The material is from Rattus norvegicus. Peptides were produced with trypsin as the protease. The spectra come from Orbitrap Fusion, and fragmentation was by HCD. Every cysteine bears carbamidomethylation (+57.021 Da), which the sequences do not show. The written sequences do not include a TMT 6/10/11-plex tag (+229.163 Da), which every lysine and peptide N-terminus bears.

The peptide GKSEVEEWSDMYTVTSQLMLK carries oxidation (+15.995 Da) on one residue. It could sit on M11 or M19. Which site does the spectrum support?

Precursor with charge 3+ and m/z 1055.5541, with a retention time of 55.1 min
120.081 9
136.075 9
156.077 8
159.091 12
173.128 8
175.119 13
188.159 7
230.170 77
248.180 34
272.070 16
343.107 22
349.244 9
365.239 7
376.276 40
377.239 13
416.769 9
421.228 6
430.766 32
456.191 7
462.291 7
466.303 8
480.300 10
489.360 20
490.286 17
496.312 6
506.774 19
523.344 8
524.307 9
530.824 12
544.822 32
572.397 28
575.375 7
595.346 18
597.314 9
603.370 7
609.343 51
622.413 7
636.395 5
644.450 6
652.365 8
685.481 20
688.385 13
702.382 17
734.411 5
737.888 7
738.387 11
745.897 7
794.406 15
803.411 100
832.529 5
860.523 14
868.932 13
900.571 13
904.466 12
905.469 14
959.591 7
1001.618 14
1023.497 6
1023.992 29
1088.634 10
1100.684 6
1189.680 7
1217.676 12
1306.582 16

The modification lies on M19, hence GKSEVEEWSDMYTVTSQLM(ox)LK. y3 at 636.395 and b11 2+ at 868.932: consistent with M19, not with M11.

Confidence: 99%
Annotated peaks:
376.276: y1
489.360: y2
636.395: y3
644.450: b2
860.523: b4
430.766: b4 2+
959.591: b5
480.300: b5 2+
1088.634: b6
544.822: b6 2+
1217.676: b7
609.343: b7 2+
702.382: b8 2+
745.897: b9 2+
803.411: b10 2+
868.932: b11 2+
572.397: y3-CH4SO
685.481: y4-CH4SO
900.571: y6-CH4SO
1001.618: y7-CH4SO
524.307: y7-H2O 2+
1100.684: y8-CH4SO
794.406: b10-H2O 2+
832.529: a4
1189.680: a7
136.075: Imm-Y
159.091: Imm-W
230.170: intact tag